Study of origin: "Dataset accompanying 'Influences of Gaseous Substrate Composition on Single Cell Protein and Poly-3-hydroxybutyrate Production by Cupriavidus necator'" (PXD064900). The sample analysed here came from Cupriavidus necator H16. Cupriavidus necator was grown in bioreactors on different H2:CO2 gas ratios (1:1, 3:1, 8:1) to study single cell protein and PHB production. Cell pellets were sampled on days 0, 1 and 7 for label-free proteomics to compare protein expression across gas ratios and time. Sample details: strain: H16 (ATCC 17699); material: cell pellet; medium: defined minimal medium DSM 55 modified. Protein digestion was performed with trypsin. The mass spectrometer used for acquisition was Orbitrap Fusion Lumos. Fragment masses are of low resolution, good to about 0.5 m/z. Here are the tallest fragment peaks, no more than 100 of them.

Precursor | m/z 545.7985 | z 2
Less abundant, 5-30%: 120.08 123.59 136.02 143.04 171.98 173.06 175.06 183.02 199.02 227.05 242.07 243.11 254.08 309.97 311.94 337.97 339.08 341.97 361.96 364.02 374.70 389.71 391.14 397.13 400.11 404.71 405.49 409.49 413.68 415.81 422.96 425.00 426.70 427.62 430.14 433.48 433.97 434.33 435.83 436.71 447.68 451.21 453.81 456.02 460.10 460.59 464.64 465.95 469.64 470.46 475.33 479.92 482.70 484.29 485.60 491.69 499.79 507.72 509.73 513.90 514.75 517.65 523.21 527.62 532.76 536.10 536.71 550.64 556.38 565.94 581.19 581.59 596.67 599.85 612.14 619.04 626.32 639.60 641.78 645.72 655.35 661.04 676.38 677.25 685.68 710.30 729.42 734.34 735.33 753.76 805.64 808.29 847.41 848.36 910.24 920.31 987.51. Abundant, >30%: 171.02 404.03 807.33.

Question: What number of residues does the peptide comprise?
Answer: It has 10 residues.

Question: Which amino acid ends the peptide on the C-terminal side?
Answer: Arginine [R].

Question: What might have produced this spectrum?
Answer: AVIPESTFAR (confidence 98%)

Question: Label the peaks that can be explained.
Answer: 120.08 (imm(F)), 143.04 (a2), 171.02 (b2), 175.06 (y1), 404.03 (y7(2+)), 536.71 (precursor-H2O(2+)), 581.19 (y5), 710.30 (y6), 807.33 (y7), 808.29 (y7 iso1), 920.31 (y8)

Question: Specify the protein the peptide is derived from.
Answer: Isocitrate dehydrogenase [NADP] (icd2, Q0JZW1), residues 377 to 386.

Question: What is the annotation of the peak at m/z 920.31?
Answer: m/z 920.31 represents y8, namely the last 8 residues (IPESTFAR), charge 1+.

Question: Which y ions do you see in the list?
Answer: y1, y5, y6, y7 and y8.